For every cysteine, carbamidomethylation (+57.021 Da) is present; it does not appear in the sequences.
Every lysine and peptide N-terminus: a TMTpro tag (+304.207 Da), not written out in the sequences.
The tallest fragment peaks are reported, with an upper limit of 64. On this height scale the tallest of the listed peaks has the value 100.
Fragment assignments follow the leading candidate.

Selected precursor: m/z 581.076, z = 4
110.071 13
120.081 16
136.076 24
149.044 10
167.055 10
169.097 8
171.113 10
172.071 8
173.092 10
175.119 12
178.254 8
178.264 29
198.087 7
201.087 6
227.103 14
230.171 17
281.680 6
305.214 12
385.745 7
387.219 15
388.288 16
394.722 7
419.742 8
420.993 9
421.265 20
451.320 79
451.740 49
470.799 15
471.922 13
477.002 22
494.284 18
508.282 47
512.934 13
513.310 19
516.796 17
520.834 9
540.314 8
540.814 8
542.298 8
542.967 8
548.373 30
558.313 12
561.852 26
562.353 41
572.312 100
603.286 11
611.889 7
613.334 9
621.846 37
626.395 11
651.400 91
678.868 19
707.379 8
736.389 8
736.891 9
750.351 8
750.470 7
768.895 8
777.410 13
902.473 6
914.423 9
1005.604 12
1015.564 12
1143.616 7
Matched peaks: y1 +K = 451.320, y3 +AE = 651.400, y4 +V = 750.470, b2 +AH = 513.310, b3 +L = 626.395, b4++ +M[Oxidation] = 387.219, b5 +E = 902.473, b5++ = 451.740, b6 +I = 1015.564, b6++ = 508.282, b7 +Q = 1143.616, b7++ = 572.312, b8++ +V = 621.846, b9++ +N = 678.868, b10++ +G = 707.379, y2-H2O = 562.353, y2-H2O++ = 281.680, b8-NH3++ = 613.334, b12-H2O++ = 777.410, internal-VA = 171.113, internal-NG = 172.071, internal-AE-CO = 173.092, internal-AE = 201.087, imm(H) = 110.071, whole tag = 305.214
First choice: AHLM[Oxidation]EIQVNGGTVAEK
Reliability: 99%
PTMs: oxidation on M4
Chemical formula: C88[13C]14H171N23[15N]4O31S
Monoisotopic mass: 2320.2706 Da
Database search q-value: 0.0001
Protein match: Large ribosomal subunit protein uL3 (Rpl3, P27659)
Taxon: Mus musculus
Observed mass: 2320.275 Da

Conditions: Origin (species): Mus musculus. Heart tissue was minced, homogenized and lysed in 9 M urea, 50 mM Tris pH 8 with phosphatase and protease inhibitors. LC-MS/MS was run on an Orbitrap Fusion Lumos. Sample details: material: heart. Proteins were cut into peptides with trypsin. Instrument: Orbitrap Fusion Lumos (fragmentation by HCD).